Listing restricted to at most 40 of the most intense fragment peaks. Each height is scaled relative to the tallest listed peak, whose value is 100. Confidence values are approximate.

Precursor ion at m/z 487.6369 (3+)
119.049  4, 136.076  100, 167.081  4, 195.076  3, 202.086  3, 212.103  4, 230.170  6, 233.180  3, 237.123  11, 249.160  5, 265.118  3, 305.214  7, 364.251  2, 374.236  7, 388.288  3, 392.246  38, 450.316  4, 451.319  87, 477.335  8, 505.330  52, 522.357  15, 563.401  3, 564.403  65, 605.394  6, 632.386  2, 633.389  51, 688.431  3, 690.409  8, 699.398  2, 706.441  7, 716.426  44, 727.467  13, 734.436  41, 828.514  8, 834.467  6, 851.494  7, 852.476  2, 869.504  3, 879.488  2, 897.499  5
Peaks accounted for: 451.32 y1 +K[+304.2071] | 564.40 y2 +L | 727.47 y3 +Y | 828.51 y4 +T | 392.25 b1 +[+304.2071]-S | 505.33 b2 +L | 633.39 b3 +Q | 734.44 b4 +T | 897.50 b5 +Y | 716.43 b4-H2O | 879.49 b5-H2O | 364.25 a1 | 477.34 a2 | 605.39 a3 | 706.44 a4 | 869.50 a5 | 237.12 internal TY-CO | 265.12 internal TY | 136.08 imm(Y) | 305.21 whole tag
Rank 1: [+304.2071]-SLQTYLK[+304.2071] - 0.99
Modifications: a TMTpro tag on the N-terminus and a TMTpro tag on K7 | Molecular formula: C55[13C]14H115N11[15N]4O18 | Error: -0.5 ppm | Intensity explained: 86% | Cleavages seen: 6 of 6 | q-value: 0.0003 | From protein: CLIP-associating protein 2 (Clasp2, Q99JD4) | Location: 309-315 | Species: Rattus norvegicus | Order not fixed by the main ion series: none

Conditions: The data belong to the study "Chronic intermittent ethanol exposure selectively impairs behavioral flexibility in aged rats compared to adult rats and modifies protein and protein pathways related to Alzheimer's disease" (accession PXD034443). The sample is from Rattus norvegicus. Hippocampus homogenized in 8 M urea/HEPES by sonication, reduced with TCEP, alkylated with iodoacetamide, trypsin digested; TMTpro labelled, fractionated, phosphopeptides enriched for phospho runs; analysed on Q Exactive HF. Experimental condition: material: hippocampus; time: young adult (8 weeks old at start); tmt mix: ethanol gavage and water gavage rats; fraction: 15. Enzymatic digestion was performed using trypsin. For these measurements the instrument was Q Exactive HF.